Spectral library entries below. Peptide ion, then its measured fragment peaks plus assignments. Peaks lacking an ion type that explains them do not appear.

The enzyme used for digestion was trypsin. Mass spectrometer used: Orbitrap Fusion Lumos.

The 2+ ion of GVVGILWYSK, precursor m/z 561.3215
129.102,67%[a2] 136.076,24%[imm(Y)] 147.113,17%[y1] 157.097,50%[b2] 234.145,17%[y2] 270.182,6%[int(VGI)]
284.197,12%[int(GIL)] 313.188,7%[b4] 397.209,39%[y3] 470.277,8%[int(GILW)] 550.264,13%[int(LWYS)] 583.288,38%[y4]
696.372,42%[y5] 809.451,17%[y6] 866.471,100%[y7] 965.546,29%[y8]
Reliability: 99%